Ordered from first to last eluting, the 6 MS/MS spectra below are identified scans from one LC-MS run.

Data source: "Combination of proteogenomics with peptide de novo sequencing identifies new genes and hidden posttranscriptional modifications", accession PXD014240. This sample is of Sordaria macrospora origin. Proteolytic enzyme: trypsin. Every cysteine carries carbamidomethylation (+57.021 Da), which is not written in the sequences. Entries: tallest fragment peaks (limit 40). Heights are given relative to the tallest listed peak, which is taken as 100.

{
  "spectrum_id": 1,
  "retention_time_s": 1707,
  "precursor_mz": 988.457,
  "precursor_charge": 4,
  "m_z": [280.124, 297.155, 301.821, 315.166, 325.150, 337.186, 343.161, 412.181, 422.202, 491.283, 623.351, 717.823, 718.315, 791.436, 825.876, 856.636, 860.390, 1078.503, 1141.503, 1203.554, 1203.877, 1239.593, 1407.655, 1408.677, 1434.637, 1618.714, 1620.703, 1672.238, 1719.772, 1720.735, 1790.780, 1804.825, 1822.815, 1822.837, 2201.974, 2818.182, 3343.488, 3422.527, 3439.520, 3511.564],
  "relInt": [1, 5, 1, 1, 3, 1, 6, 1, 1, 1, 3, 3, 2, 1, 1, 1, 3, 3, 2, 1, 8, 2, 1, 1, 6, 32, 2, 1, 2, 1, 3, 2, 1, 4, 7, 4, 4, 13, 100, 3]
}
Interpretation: ENVPAPPAAASKPESDSTPANEATPSPSGDEQNSESKEK
Reliability: 0.90
Share of listed intensity explained: 43%
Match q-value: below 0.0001
Species: Sordaria macrospora
Peak identities: [(1618.714, "y15"), (3422.527, "y34-H2O"), (2201.974, "y21"), (1434.637, "y13"), (343.161, "b3"), (2818.182, "y27"), (3343.488, "y33"), (3511.564, "y35"), (717.823, "y13²⁺"), (860.390, "y16²⁺"), (1790.780, "y17"), (325.150, "b3-H2O"), (1078.503, "y9"), (1719.772, "y16"), (1804.825, "y36²⁺"), (422.202, "b4-H2O"), (315.166, "a3"), (1203.554, "y36³⁺"), (1672.238, "y33²⁺"), (337.186, "int APPA"), (412.181, "int PANE"), (491.283, "y4")]

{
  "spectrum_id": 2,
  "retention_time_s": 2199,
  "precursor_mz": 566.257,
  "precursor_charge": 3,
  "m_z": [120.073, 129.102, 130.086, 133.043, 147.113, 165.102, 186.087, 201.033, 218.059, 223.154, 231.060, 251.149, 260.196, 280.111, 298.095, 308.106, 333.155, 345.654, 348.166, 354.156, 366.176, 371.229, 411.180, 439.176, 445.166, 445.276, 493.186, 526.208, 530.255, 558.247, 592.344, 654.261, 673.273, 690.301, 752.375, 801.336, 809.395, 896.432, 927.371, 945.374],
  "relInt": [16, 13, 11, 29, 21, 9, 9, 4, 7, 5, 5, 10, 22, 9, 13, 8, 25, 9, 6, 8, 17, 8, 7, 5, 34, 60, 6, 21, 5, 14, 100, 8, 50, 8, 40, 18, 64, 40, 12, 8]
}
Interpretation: FCHLDQSGCFGQLK
Reliability: 0.99
Share of listed intensity explained: 89%
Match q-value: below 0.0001
Species: Sordaria macrospora
Peak identities: [(592.344, "y5"), (809.395, "y7"), (445.276, "y4"), (673.273, "b5"), (752.375, "y6"), (896.432, "y8"), (445.166, "b3"), (133.043, "imm C(cam)"), (333.155, "int FGQ"), (260.196, "y2"), (526.208, "int CHLD"), (147.113, "y1"), (801.336, "b6"), (366.176, "int HLD"), (558.247, "b4"), (129.102, "y1-H2O"), (298.095, "int CH"), (927.371, "b8-H2O"), (130.086, "y1-NH3"), (251.149, "int HL"), (186.087, "int GQ"), (280.111, "a2"), (308.106, "b2"), (371.229, "y3-NH3"), (218.059, "int GC"), (411.180, "int CHL"), (493.186, "int CFGQ"), (223.154, "int HL-CO"), (530.255, "a4")]

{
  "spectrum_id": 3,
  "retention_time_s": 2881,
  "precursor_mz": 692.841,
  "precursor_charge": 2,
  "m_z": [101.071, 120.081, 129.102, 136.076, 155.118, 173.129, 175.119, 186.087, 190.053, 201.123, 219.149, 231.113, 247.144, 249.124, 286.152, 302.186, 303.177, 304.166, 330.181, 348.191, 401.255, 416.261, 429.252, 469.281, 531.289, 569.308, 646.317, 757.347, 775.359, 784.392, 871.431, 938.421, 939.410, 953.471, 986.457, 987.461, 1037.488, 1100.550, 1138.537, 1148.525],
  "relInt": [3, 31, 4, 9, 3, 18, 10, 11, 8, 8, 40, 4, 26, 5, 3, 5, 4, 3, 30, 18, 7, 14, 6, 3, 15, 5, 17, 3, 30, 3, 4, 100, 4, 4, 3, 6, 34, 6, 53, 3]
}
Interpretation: VFTVYEDDLQR
Reliability: 0.99
Share of listed intensity explained: 86%
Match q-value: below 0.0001
Species: Sordaria macrospora
Peak identities: [(938.421, "y7"), (1138.537, "y9"), (219.149, "a2"), (1037.488, "y8"), (120.081, "imm F"), (330.181, "b3-H2O"), (775.359, "y6"), (247.144, "b2"), (348.191, "b3"), (173.129, "int TV-CO"), (646.317, "y5"), (531.289, "y4"), (416.261, "y3"), (175.119, "y1"), (136.076, "imm Y"), (201.123, "int TV"), (429.252, "b4-H2O"), (249.124, "int FT"), (231.113, "int FT-H2O"), (303.177, "y2"), (286.152, "y2-NH3"), (101.071, "imm Q"), (757.347, "y6-H2O")]

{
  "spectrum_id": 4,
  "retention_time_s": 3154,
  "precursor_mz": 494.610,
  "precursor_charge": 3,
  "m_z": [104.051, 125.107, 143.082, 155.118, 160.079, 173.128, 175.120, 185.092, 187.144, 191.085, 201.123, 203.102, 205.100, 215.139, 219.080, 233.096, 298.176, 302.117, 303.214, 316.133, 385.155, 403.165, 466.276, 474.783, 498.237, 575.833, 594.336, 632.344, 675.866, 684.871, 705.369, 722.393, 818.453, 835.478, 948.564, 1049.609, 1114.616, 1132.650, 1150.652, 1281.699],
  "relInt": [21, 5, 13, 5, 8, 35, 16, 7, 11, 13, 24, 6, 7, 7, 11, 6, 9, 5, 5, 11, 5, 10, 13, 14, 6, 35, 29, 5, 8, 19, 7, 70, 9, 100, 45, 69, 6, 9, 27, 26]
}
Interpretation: LSMTTLLQQYKR
Reliability: 0.99
Share of listed intensity explained: 89%
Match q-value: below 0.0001
Species: Sordaria macrospora
Peak identities: [(835.478, "y6"), (722.393, "y5"), (1049.609, "y8"), (948.564, "y7"), (575.833, "y9²⁺"), (173.128, "a2"), (594.336, "y4"), (1150.652, "y9"), (1281.699, "y10"), (201.123, "b2"), (104.051, "imm M"), (684.871, "y11²⁺"), (175.120, "y1"), (474.783, "y7²⁺"), (191.085, "int SM-CO"), (466.276, "y3"), (187.144, "int TL-CO"), (219.080, "int SM"), (818.453, "y6-NH3"), (1132.650, "y9-H2O"), (675.866, "y11-H2O²⁺"), (215.139, "int TL"), (185.092, "int TT-H2O"), (705.369, "y5-NH3"), (205.100, "int MT-CO"), (203.102, "int TT"), (233.096, "int MT"), (632.344, "y10-H2O²⁺"), (303.214, "y2")]

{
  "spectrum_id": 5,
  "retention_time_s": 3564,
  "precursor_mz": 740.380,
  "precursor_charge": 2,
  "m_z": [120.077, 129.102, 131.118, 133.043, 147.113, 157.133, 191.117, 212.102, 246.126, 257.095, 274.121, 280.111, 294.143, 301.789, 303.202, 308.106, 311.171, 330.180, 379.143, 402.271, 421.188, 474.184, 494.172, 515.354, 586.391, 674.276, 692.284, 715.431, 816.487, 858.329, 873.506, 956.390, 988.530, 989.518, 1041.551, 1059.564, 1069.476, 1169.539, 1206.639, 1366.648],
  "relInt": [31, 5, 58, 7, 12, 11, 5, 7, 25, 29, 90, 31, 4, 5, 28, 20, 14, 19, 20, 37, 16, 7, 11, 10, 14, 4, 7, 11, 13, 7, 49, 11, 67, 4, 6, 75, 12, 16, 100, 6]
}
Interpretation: ICFADGTEAIVGVK
Reliability: 0.99
Share of listed intensity explained: 72%
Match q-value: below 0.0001
Species: Sordaria macrospora
Peak identities: [(1206.639, "y12"), (274.121, "b2"), (1059.564, "y11"), (988.530, "y10"), (873.506, "y9"), (402.271, "y4"), (280.111, "int CF-CO"), (303.202, "y3"), (246.126, "a2"), (308.106, "int CF"), (379.143, "int CFA"), (421.188, "b3"), (586.391, "y6"), (816.487, "y8"), (147.113, "y1"), (494.172, "int CFAD"), (715.431, "y7"), (515.354, "y5"), (133.043, "imm C(cam)"), (1041.551, "y11-H2O"), (129.102, "y1-H2O")]

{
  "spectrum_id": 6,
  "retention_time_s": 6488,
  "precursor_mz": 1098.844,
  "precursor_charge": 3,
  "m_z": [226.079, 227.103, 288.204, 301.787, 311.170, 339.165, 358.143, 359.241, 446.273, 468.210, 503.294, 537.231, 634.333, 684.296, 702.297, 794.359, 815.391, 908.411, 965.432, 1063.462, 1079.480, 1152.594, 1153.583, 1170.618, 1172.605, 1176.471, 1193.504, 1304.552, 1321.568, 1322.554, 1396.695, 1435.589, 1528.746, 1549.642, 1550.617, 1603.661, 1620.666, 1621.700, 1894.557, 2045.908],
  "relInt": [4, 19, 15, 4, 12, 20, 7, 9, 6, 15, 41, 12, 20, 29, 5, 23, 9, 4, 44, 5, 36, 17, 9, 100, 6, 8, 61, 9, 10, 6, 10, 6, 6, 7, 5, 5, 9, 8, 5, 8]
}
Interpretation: [-17.0265]-QNIESFLNKLPEMFANNQNNGNCMGSALR
Reliability: 0.99
Share of listed intensity explained: 92%
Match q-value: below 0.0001
Species: Sordaria macrospora
Peak identities: [(1170.618, "b10"), (1193.504, "y11"), (965.432, "y9"), (503.294, "y5"), (1079.480, "y10"), (684.296, "b6-H2O"), (794.359, "y7"), (634.333, "y6"), (339.165, "b3"), (227.103, "int PE"), (1152.594, "b10-H2O"), (468.210, "b4"), (288.204, "y2"), (537.231, "b5-H2O"), (311.170, "a3"), (1321.568, "y12"), (1396.695, "b12"), (1153.583, "b10-NH3"), (1304.552, "y12-NH3"), (815.391, "b7"), (1620.666, "y15"), (359.241, "y3"), (1176.471, "y11-NH3"), (358.143, "int PEM"), (1549.642, "y14"), (446.273, "y4"), (1435.589, "y13"), (1603.661, "y15-NH3"), (702.297, "b6"), (908.411, "y8"), (226.079, "b2")]